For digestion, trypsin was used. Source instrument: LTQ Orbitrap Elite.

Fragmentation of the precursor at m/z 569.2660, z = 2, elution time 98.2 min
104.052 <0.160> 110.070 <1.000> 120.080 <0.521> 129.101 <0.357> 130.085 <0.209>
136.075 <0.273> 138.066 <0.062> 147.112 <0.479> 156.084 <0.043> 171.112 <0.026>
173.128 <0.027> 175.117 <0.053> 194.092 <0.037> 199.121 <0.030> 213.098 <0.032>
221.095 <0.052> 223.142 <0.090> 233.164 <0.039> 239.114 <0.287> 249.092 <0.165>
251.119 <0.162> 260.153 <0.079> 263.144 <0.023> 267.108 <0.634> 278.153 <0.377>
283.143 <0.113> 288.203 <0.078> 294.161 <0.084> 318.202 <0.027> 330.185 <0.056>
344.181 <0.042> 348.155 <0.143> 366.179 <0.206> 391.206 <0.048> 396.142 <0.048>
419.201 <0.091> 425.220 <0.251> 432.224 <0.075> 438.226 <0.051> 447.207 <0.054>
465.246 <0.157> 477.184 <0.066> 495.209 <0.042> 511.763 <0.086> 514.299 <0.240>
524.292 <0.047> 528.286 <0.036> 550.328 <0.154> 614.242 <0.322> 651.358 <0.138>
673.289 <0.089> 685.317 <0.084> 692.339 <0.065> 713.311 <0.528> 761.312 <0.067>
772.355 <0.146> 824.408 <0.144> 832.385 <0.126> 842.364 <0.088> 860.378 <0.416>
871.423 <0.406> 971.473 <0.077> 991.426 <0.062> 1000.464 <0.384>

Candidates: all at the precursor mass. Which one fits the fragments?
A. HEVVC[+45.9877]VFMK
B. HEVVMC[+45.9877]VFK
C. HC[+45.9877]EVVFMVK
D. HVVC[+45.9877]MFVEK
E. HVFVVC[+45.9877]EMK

Option A.

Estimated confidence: high
Annotation: y1 (147.11) | y2 (278.15) | y3 (425.22) | y4 (524.29) | y5 (673.29) | y6 (772.36) | y7 (871.42) | y8 (1000.46) | b2 (267.11) | b3 (366.18) | b4 (465.25) | b5 (614.24) | b6 (713.31) | b7 (860.38) | b8 (991.43) | y1-18 (129.10) | y1-17 (130.09) | b6-18(2+) (348.16) | b7-18 (842.36) | a2 (239.11) | a6 (685.32) | a7 (832.39) | internal-C[+45.9877]VF (396.14) | internal-VVC[+45.9877]V (447.21) | internal-EVVC[+45.9877] (477.18) | internal-VC[+45.9877]VF (495.21) | M immonium (104.05) | H immonium (110.07) | F immonium (120.08)